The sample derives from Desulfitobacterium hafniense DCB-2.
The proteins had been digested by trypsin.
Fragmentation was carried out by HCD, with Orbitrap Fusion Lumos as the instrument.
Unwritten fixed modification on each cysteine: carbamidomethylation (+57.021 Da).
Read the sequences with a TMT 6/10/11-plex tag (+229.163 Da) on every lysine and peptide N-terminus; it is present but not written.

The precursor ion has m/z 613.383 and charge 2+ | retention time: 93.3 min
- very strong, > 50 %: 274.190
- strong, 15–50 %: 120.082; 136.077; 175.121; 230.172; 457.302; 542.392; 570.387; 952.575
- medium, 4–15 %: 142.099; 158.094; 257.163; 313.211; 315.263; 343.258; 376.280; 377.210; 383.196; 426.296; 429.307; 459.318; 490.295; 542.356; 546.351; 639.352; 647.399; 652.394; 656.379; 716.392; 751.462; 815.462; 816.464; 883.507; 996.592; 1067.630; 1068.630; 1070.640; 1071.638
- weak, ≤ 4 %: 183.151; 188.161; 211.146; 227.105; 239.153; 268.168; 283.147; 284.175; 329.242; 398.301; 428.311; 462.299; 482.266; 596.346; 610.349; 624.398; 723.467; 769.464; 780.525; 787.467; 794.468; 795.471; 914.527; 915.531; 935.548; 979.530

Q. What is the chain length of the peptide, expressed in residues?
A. Residue count: 9.

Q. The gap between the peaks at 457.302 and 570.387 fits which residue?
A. The residue matching the gap of 113.085 is leucine or isoleucine (L/I), residue mass 113.084.

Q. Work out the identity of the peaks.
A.
mz,ion
175.121,y1
274.190,y2
656.379,y6
769.464,y7
883.507,y8
343.258,b1
457.302,b2
570.387,b3
780.525,b5
952.575,b7
158.094,y1-NH3
257.163,y2-NH3
639.352,y6-NH3
935.548,b7-NH3
315.263,a1
429.307,a2
542.392,a3
183.151,internal IP-CO
211.146,internal IP
268.168,internal PLG
383.196,internal PLGD
482.266,internal PLGDV
230.172,whole tag

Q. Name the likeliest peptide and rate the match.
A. {"LNIPLGDVR": 0.99}